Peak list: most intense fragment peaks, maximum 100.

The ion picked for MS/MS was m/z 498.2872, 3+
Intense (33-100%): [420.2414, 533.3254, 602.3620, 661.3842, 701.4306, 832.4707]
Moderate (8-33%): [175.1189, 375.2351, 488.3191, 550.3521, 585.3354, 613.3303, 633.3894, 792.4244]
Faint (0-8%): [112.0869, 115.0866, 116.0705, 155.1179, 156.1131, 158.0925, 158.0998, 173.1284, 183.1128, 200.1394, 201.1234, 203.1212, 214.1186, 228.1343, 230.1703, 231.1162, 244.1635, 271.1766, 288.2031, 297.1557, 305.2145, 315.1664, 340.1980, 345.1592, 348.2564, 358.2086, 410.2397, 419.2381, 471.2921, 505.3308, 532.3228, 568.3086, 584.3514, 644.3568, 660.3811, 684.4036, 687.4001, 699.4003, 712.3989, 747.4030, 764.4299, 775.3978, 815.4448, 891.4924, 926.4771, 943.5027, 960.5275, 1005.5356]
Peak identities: {"175.12": "y1 +R", "288.20": "y2 +L", "375.24": "y3 +S", "488.32": "y4 +I", "602.36": "y5 +N", "701.43": "y6 +V", "832.47": "y7 +M", "960.53": "y8 +Q", "420.24": "b1 +[+304.2071]-D", "533.33": "b2 +L", "661.38": "b3 +Q", "792.42": "b4 +M", "891.49": "b5 +V", "1005.54": "b6 +N", "158.09": "y1-NH3", "271.18": "y2-NH3", "358.21": "y3-NH3", "471.29": "y4-NH3", "584.35": "y5-H2O", "585.34": "y5-NH3", "684.40": "y6-NH3", "815.44": "y7-NH3", "943.50": "y8-NH3", "644.36": "b3-NH3", "775.40": "b4-NH3", "505.33": "a2", "633.39": "a3", "764.43": "a4", "173.13": "IS-CO internal", "183.11": "IS-H2O internal", "200.14": "NI-CO internal", "201.12": "IS internal", "203.12": "MV-CO internal", "214.12": "VN internal", "228.13": "NI internal", "231.12": "MV internal", "297.16": "NIS-H2O internal", "315.17": "NIS internal", "345.16": "MVN internal", "112.09": "imm R-NH3", "305.21": "tag ion"}
Interpretation: [+304.2071]-DLQMVNISLR
Posterior probability: 0.99
Next best: n/a
PTMs: a TMTpro tag on the N-terminus
Formula: C58[13C]7H114N16[15N]2O19S
Theoretical neutral mass: 1491.8404 Da
Mass error: -0.4 ppm
Bonds covered: 9 of 9
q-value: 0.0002
Source protein: Prohibitin-2 (Phb2, Q5XIH7)
Position in protein: 98-107
Neutral mass: 1491.840 Da
Stretches of unproven order: none

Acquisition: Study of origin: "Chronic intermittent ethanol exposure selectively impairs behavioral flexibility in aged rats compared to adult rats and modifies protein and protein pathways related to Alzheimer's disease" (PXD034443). The sample is from Rattus norvegicus. Experimental condition: material: hippocampus; time: aged (70 weeks old at start); tmt mix: ethanol gavage and water gavage rats; fraction: 7. Cleaved with trypsin. Measurements were performed with Q Exactive HF as the instrument.